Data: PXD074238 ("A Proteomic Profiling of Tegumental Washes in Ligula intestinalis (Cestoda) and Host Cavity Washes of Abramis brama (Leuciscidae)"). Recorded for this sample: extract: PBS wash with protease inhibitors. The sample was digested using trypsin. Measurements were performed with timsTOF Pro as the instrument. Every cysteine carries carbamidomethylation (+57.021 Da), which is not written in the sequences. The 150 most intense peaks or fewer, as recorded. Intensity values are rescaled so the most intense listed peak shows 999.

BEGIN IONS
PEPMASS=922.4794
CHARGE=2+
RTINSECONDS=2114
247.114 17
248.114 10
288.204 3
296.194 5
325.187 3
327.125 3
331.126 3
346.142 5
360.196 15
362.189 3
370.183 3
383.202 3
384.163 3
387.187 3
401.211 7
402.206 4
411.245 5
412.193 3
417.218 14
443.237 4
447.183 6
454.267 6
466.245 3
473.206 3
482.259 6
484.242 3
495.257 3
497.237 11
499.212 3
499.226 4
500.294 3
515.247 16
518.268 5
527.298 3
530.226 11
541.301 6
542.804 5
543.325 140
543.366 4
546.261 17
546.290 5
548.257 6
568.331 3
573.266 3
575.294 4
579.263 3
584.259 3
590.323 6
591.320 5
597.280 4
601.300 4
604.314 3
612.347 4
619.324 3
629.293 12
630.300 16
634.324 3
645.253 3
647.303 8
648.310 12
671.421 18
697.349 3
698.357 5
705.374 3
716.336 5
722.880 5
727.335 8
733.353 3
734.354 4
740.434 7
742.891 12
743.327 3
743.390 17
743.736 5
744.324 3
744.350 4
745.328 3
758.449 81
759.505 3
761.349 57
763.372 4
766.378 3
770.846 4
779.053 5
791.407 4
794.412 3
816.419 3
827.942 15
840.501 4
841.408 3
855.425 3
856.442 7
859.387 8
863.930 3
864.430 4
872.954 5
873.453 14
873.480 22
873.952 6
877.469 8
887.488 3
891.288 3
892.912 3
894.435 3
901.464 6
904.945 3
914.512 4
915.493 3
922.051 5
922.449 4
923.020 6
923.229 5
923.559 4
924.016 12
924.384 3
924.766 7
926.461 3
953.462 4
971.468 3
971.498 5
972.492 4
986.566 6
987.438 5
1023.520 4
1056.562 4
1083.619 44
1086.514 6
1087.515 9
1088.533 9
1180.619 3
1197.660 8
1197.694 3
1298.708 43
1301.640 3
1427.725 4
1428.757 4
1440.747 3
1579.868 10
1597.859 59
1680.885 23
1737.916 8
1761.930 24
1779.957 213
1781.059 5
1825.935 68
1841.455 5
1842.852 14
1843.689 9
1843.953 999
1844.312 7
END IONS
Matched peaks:
mz,ion
247.114,b2
288.204,y2
325.187,internal-NPI
360.196,b3
417.218,b4
482.259,b5-CH4SO
518.268,a5
541.301,internal-PIDSK
543.325,y5
546.261,b5
590.323,y11-H2O^2
629.293,b6-H2O
647.303,b6
671.421,y6
697.349,b7-CH4SO
705.374,y13-H2O^2
733.353,a7
742.891,y14^2
743.390,y14^2 M+1
758.449,y7
761.349,b7
864.430,y16-NH3^2
872.954,y16^2
873.480,y8
986.566,y9
1083.619,y10
1086.514,b10
1197.660,y11
1298.708,y12
1301.640,b12
1597.859,y15
1680.885,y16-CH4SO
1843.953,parent
Best match: VM[Oxidation]LGETNPIDSKPGTIR
P(correct): 0.99
Chemical formula: C78H134N22O27S | Precursor error: -3.6 ppm | Explained intensity: 65% | Cleavages seen: 13 of 16 | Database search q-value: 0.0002